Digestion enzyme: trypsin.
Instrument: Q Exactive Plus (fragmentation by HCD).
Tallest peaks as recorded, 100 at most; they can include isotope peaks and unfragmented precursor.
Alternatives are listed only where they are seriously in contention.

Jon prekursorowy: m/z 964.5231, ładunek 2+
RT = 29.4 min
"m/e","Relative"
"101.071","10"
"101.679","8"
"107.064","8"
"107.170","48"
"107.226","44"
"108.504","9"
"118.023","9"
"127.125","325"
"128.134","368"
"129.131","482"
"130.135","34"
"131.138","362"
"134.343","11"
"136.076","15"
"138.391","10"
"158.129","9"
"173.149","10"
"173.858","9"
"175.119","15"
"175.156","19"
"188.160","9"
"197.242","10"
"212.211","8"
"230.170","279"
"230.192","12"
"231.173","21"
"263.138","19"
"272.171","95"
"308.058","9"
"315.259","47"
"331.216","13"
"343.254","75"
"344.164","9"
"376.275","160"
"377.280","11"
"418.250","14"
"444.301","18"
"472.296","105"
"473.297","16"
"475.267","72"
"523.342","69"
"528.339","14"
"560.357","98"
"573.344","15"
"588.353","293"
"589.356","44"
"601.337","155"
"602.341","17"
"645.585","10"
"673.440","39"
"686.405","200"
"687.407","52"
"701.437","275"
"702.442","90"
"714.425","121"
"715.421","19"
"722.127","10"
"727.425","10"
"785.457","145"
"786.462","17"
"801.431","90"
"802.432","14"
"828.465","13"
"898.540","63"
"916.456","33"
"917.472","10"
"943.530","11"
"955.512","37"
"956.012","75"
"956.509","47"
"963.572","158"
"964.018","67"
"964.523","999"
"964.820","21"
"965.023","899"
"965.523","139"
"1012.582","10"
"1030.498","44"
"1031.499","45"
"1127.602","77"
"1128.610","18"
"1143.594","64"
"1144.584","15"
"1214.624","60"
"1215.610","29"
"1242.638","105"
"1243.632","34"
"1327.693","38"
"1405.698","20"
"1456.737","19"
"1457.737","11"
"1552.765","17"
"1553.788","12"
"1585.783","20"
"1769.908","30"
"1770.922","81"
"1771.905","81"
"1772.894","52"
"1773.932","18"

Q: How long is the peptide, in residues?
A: 12 amino acid residues.

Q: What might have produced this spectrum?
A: [+229.1629]-LEELALNDDYFK[+229.1629]
Posterior probability: 99%

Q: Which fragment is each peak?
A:
y1	376.275
y2	523.342
y3	686.405
y4	801.431
y5	916.456
y6	1030.498
y7	1143.594
y8	1214.624
y9	1327.693
y10	1456.737
y11	1585.783
b1	343.254
b2	472.296
b3	601.337
b4	714.425
b5	785.457
b6	898.540
b7	1012.582
b8	1127.602
b9	1242.638
b10	1405.698
b11	1552.765
a1	315.259
a2	444.301
a3	573.344
p-H2O^2	955.512
p-NH3^2	956.012
p^2	964.523
Imm-Y	136.076
cleaved tag	230.170
tag reporter	127.125
tag reporter	128.134
tag reporter	129.131
tag reporter	130.135
tag reporter	131.138
cleaved tag 13C	231.173
y1 13C	377.280
b2 13C	473.297
b3 13C	602.341
y3 13C	687.407
b5 13C	786.462
y4 13C	802.432
p-NH3^2 13C	956.509
p^2 13C	965.023
p^2 13C2	965.523
y6 13C	1031.499
b8 13C	1128.610
b9 13C	1243.632
y10 13C	1457.737

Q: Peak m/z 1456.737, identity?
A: m/z 1456.737, ion y10, the last 10 residues (ELALNDDYFK), charge 1+.